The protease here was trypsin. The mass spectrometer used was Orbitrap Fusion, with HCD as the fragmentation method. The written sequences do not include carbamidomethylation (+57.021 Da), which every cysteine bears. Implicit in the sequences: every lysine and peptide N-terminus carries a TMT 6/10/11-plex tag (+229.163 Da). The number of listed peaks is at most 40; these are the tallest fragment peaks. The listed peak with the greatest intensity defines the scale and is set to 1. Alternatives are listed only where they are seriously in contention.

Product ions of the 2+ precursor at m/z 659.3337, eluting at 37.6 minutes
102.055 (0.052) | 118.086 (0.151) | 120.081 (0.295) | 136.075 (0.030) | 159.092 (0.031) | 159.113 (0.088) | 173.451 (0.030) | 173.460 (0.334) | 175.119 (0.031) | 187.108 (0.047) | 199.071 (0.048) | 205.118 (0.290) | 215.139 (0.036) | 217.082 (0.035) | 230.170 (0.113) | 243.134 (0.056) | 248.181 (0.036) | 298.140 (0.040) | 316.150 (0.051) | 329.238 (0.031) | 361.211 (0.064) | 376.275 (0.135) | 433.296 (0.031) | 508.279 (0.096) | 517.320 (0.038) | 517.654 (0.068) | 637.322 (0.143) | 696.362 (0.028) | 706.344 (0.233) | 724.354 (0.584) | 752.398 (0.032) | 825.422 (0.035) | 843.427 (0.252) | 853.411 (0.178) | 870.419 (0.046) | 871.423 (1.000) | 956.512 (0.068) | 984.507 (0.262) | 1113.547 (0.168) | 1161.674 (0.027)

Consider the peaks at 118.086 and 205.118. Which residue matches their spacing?
For a gap of 87.032, the match is serine (S), with residue mass 87.032.

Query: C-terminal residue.
Valine (V)

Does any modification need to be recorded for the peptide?
No, there is none to report.

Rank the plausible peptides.
  MFESFIESV | 99%

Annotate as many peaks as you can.
ion	m/z
imm(E)	102.055
y1	118.086
imm(F)	120.081
y2-H2O	187.108
internal ES-H2O	199.071
y2	205.118
internal IE-CO	215.139
internal ES	217.082
whole tag	230.170
internal IE	243.134
y3-H2O	316.150
b1	361.211
b2	508.279
b3	637.322
a4	696.362
b4-H2O	706.344
b4	724.354
a5	843.427
b5-H2O	853.411
b5	871.423
a6	956.512
b6	984.507
b7	1113.547

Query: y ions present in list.
y1 and y2.

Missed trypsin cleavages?
None.

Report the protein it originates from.
cAMP-dependent protein kinase type II-alpha regulatory subunit (PRKAR2A, P13861), residues 251 to 259.

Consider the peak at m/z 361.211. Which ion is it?
m/z 361.211: b1, the first residue (M), charge 1+.